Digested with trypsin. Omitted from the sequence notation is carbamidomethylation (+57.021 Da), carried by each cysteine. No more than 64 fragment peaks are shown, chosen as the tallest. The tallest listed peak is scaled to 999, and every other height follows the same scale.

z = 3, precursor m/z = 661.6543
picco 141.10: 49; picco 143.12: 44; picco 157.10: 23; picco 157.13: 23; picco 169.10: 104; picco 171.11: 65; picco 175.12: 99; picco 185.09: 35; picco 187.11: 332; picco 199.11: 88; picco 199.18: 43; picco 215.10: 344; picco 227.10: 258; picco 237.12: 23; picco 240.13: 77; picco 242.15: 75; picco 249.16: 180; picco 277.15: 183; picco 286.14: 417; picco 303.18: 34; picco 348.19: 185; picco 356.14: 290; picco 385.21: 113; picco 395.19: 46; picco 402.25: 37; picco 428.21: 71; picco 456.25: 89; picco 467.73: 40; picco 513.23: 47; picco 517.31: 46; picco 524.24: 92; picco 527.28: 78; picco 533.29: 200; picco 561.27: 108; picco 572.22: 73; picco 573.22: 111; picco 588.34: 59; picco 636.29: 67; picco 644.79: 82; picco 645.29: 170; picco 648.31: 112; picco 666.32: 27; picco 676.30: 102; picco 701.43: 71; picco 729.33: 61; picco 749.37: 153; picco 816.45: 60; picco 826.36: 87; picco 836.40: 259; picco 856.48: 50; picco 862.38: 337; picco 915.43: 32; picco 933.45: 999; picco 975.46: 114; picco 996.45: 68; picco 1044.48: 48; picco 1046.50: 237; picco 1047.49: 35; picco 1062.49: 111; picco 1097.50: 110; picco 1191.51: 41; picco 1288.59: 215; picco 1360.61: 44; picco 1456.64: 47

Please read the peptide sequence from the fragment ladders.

The precursor m/z of 661.6543 at charge 3+ translates to a neutral mass of 1981.941 Da.

y series (read from the C-terminus; start 19.018, water plus a proton):
y1 175.12: +156.10 = R
y2 303.18: +128.06 = Q
y3 402.25: +99.07 = V
y4 533.29: +131.04 = M
y5 648.31: +115.02 = D
y6 749.37: +101.06 = T
y7 836.40: +87.03 = S
y8 933.45: +97.05 = P
y9 1062.49: +129.04 = E
y11 1288.59: +226.10 = perhaps E + P (order unknown)
Interval from the last y ion to the full peptide (MH+): 694.36 = an open gap

From a start of one proton (1.007), the b ions read from the N-terminal end:
b2 215.10: +214.09 = perhaps D + V (order unknown)
b3 286.14: +71.04 = A
b4 385.21: +99.07 = V
b5 456.25: +71.04 = A
b6 527.28: +71.03 = A

The complement of y 1288.59 lies 168.09 from b 527.28: perhaps A + P (order unknown)

Partial sequence: (214.09 Da)AVAA(168.09 Da)(226.10 Da)EPSTDMVQR.

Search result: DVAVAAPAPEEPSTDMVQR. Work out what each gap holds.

214.09 = DV (calculated 214.095)
168.09 = PA (calculated 168.090)
226.10 = PE (calculated 226.095)
Peptide mass: 1981.942 Da (calculated).

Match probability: 0.99
Identified fragments: y1 +R (175.12), y2 +Q (303.18), y3 +V (402.25), y4 +M (533.29), y5 +D (648.31), y6 +T (749.37), y7 +S (836.40), y8 +P (933.45), y9 +E (1062.49), y11 +PE (1288.59), y11^2+ (644.79), b2 +DV (215.10), b3 +A (286.14), b4 +V (385.21), b5 +A (456.25), b6 +A (527.28), y8-H2O (915.43), y9-H2O (1044.48), a2 (187.11), int(AP-CO) (141.10), int(VA-CO) (143.12), int(PS-CO) (157.10), int(AP) (169.10), int(VA) (171.11), int(PS) (185.09), int(PE-CO) (199.11), int(PE) (227.10), int(AAP) (240.13), int(AVA) (242.15), int(PEE) (356.14), int(PAPE) (395.19), int(PAPEE) (524.24)